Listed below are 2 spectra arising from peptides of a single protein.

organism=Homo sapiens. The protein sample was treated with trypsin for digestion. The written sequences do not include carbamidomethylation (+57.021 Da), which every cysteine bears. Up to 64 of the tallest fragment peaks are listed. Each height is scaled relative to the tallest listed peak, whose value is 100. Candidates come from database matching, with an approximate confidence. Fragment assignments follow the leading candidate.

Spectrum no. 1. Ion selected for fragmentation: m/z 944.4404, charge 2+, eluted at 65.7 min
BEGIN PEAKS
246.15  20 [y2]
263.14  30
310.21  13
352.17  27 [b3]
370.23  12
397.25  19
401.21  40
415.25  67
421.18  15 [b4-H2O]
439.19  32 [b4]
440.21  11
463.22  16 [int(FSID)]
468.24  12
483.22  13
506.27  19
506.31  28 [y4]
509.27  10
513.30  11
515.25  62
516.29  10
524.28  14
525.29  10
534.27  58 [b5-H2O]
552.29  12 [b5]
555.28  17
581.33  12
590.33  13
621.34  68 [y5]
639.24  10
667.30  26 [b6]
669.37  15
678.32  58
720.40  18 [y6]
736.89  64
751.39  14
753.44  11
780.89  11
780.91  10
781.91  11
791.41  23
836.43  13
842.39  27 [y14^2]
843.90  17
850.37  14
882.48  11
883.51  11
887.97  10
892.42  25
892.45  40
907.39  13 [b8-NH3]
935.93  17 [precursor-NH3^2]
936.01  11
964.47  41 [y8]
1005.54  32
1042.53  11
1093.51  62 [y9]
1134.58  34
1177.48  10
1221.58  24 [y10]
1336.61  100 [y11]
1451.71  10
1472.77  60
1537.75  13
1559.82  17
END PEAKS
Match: GFFSIDQEEDVDFLAR
Estimated confidence: confident, 99%
Close rivals: nothing close

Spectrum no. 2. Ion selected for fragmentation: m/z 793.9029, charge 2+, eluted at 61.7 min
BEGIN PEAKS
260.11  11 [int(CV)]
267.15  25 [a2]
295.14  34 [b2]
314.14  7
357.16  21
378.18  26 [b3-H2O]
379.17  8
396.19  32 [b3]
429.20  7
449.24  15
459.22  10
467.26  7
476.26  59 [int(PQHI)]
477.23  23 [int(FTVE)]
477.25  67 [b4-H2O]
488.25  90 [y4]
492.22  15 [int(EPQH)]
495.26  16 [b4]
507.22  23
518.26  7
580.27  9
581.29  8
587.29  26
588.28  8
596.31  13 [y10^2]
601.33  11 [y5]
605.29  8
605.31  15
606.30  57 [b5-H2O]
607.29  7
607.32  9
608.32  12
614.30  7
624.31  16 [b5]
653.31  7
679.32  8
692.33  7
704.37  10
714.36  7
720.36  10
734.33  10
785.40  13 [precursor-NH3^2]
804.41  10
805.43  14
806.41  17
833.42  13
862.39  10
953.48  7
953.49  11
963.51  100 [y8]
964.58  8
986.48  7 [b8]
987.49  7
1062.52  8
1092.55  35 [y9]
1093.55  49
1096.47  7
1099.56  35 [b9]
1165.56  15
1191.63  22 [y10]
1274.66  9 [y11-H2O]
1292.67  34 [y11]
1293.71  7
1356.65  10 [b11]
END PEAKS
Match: FFTVEPQHIPCVL
Estimated confidence: confident, 99%
Close rivals: nothing close

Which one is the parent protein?
Exportin-T (XPOT, O43592).

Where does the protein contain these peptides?
GFFSIDQEEDVDFLAR (275-290), FFTVEPQHIPCVL (512-524).

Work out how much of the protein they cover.
29 of 962 residues covered (3%).